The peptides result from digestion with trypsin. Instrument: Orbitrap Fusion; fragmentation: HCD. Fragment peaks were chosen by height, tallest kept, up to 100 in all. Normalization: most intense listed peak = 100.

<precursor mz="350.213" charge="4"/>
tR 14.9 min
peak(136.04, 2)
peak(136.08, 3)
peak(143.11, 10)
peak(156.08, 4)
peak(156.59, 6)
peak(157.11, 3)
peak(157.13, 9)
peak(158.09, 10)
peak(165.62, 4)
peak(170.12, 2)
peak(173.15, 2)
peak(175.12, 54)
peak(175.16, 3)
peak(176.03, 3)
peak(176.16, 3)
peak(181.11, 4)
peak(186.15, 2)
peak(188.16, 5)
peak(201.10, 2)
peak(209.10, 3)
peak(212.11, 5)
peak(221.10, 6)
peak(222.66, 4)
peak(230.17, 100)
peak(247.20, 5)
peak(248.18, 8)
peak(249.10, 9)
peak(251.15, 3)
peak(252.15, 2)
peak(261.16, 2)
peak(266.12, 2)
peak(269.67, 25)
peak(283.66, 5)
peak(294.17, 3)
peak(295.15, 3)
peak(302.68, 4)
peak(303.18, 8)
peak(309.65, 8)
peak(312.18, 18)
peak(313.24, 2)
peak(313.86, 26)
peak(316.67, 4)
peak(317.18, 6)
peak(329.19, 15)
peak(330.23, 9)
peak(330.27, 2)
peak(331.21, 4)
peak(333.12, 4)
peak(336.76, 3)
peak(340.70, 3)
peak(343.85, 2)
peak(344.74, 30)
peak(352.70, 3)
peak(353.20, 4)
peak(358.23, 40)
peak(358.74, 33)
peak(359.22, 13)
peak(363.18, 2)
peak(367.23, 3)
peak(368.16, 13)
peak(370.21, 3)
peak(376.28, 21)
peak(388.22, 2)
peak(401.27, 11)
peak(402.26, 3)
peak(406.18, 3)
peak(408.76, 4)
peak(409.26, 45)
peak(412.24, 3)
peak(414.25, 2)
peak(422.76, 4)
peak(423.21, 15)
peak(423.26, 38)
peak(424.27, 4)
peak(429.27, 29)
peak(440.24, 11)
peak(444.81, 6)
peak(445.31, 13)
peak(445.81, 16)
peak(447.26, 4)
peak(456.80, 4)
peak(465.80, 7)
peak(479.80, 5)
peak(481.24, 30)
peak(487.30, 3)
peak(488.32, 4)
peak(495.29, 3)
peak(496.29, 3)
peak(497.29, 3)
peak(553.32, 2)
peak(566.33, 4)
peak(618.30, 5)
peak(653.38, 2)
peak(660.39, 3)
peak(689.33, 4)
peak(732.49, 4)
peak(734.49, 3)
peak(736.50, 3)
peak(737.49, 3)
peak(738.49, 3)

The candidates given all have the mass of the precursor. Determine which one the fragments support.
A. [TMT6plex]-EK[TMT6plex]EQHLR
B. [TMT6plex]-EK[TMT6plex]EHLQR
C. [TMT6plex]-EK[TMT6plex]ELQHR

Choose C, [TMT6plex]-EK[TMT6plex]ELQHR.

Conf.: 0.99
Peak identities:
156.59  y2^2
157.11  y1-18
158.09  y1-17
175.12  y1
212.11  y3-17^2
230.17  cleaved tag
294.17  y2-18
295.15  y2-17
312.18  y2
358.74  b2^2
414.25  b3-18^2
423.21  y3-17
423.26  b3^2
440.24  y3
479.80  b4^2
553.32  y4